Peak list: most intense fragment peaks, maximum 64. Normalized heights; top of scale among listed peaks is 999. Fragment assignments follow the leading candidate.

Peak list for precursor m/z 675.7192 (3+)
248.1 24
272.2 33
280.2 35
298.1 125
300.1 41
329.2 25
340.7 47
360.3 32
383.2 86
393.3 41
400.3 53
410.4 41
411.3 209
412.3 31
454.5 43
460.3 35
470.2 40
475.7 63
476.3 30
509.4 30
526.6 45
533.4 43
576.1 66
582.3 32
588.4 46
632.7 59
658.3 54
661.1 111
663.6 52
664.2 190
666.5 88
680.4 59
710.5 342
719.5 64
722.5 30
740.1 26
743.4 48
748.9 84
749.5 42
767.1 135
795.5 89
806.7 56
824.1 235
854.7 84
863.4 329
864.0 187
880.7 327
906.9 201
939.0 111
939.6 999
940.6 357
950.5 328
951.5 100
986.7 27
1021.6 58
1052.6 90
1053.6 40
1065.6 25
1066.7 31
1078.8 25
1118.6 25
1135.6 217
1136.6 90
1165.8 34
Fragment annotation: 939.6 y16-H2O^2, 710.5 y12^2, 880.7 y15^2, 824.1 y14^2, 767.1 y13^2, 661.1 y11^2, 795.5 y6, 854.7 b15^2, 680.4 y5, 1021.6 y8, 588.4 b5-H2O, 300.1 y2-H2O, 410.4 b7^2, 476.3 b4-NH3, 1078.8 y9, 248.1 b2-H2O
Call: EK[Label:13C(6)15N(2)]LNIVNQGLLDPEK[Label:13C(6)15N(2)]YK[Label:13C(6)15N(2)]
Est. probability: 99%
Modifications: a heavy SILAC label on K2, a heavy SILAC label on K15 and a heavy SILAC label on K17
Elemental formula: C72[13C]18H149N17[15N]6O28
Calculated monoisotopic mass: 2024.1368 Da
Error: -0.5 ppm
Bonds covered: 11 of 16
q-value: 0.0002
Protein: UPF0435 protein SAV1880 (SAV1880, Q99T01)
Protein's organism: Staphylococcus aureus

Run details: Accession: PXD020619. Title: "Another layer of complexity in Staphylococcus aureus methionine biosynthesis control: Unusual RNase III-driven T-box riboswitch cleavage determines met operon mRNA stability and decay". Sample from Staphylococcus aureus subsp. aureus str. Newman. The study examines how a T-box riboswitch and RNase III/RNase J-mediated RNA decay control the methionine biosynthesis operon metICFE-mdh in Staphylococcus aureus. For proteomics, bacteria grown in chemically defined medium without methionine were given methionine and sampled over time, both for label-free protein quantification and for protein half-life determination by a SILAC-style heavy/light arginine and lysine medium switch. The sample: strain: Newman; material: cells; medium: chemically defined medium without methionine; treatment: methionine addition after methionine deprivation; dose: 10 mM methionine. The digest was prepared with trypsin. MS2 resolution: low (0.5 m/z tolerance).